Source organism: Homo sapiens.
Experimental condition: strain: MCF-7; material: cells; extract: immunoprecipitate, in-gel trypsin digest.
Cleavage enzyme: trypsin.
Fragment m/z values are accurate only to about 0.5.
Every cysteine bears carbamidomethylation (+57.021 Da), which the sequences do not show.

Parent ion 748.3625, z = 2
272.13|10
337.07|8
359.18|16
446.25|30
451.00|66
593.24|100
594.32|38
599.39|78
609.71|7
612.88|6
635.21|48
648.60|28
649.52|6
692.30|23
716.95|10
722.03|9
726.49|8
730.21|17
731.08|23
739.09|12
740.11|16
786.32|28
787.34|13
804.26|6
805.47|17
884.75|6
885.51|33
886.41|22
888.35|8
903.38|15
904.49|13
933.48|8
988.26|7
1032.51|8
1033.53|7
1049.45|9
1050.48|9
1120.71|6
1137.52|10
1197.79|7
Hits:
1) EASGW[Dioxidation]QLVFSSPR [85%]
Elemental formula: C66H98N18O22 | Monoisotopic mass: 1494.7103 Da | Error: +0.1 ppm | Bonds covered: 8 of 12 | Observed mass: 1494.710 Da | Residues whose order the peaks leave open: E1-A2, S3-W5, P12-R13
Fragment assignments:
272.13|10 (y2+)
337.07|8 (none)
359.18|16 (y3+)
446.25|30 (y4+)
451.00|66 (none)
593.24|100 (y5+)
594.32|38 (y5+ iso1)
599.39|78 (none)
609.71|7 (none)
612.88|6 (none)
635.21|48 (none)
648.60|28 (y11++)
649.52|6 (none)
692.30|23 (y6+)
716.95|10 (none)
722.03|9 (none)
726.49|8 (none)
730.21|17 (none)
731.08|23 (none)
739.09|12 (precursor-H2O++)
740.11|16 (precursor-NH3++)
786.32|28 (b7-H2O+)
787.34|13 (none)
804.26|6 (b7+)
805.47|17 (y7+)
884.75|6 (none)
885.51|33 (none)
886.41|22 (none)
888.35|8 (none)
903.38|15 (b8+)
904.49|13 (none)
933.48|8 (y8+)
988.26|7 (none)
1032.51|8 (b9-H2O+)
1033.53|7 (none)
1049.45|9 (none)
1050.48|9 (b9+)
1120.71|6 (none)
1137.52|10 (b10+)
1197.79|7 (none)